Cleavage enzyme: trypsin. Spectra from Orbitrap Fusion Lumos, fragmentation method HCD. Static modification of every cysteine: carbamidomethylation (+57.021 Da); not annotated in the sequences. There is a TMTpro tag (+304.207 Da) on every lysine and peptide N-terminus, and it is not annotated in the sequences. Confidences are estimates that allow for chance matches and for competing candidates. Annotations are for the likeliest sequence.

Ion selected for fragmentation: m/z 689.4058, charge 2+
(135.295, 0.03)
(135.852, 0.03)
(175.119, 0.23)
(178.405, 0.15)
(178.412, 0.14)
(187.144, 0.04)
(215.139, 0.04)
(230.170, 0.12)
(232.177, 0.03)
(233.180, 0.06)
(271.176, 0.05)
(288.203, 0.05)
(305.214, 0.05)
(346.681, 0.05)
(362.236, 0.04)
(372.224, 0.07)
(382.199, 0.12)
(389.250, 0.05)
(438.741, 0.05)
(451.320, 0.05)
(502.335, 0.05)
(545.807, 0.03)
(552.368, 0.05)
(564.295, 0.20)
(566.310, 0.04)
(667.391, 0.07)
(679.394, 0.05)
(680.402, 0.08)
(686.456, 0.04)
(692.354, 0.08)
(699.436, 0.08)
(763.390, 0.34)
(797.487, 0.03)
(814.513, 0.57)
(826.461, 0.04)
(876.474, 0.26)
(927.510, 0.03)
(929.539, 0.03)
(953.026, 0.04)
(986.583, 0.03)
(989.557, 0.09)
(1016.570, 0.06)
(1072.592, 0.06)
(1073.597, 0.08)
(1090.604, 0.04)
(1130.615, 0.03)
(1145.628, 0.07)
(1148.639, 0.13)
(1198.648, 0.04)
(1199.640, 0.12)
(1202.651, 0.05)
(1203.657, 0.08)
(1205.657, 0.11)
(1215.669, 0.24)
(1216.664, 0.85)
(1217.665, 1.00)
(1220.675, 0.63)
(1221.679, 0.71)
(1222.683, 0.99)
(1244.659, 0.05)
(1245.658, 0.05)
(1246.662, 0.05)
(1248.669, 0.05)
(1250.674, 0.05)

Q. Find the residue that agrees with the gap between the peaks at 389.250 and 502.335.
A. Peak-to-peak difference 113.085; matches leucine or isoleucine (L/I), residue mass 113.084.

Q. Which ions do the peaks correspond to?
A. y7 = 814.513; b5 = 763.390; b6 = 876.474; y1 = 175.119; b3 = 564.295; b7 = 989.557; b4 = 692.354; p-18^2 = 680.402; y3-17 = 372.224; b8-18 = 1072.592; y9 = 1016.570; y4 = 502.335; y3 = 389.250; cleaved tag = 305.214; y2-17 = 271.176; y2 = 288.203; b8 = 1090.604; y6 = 686.456; b1 = 362.236; y7-17 = 797.487; y8 = 929.539

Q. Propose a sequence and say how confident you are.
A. GSDQAIITLR
Probability correct: 0.99

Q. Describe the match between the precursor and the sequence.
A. The theoretical value, m/z 689.4047, yields a relative error of +1.6 ppm.